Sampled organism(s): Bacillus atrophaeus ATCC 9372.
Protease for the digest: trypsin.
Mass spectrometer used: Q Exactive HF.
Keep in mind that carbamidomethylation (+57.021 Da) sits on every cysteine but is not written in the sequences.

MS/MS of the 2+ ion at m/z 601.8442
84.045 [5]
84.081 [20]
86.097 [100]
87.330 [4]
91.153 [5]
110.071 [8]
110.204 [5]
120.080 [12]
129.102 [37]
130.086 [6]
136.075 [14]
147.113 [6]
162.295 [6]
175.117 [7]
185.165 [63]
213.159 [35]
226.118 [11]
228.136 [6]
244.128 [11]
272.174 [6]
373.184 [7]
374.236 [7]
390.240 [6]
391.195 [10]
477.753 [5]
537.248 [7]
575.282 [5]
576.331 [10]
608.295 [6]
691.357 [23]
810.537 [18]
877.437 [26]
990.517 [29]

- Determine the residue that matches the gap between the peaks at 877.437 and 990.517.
  Observed 113.080, residue mass 113.084, matched to leucine or isoleucine (L/I).

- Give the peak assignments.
  147.113: y1 +K
374.236: y3 +LN
576.331: y5 +TT
691.357: y6 +D
877.437: y7 +W
990.517: y8 +L
213.159: b2 +IV
129.102: y1-H2O
130.086: y1-NH3
244.128: y2-NH3
185.165: a2
84.081: K-NH3 immonium
86.097: L/I immonium

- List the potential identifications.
  IVLWDTTLNK
P(correct): 99%

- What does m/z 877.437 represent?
  The peak at m/z 877.437 comes from y7, that is, the last 7 residues (WDTTLNK), charge 1+.

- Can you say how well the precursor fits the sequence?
  Calculated m/z: 601.8426; error: +2.6 ppm.

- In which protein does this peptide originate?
  Membrane metalloprotease (BATR1942_02755, A0ABM5LUM2), residues 256 to 265.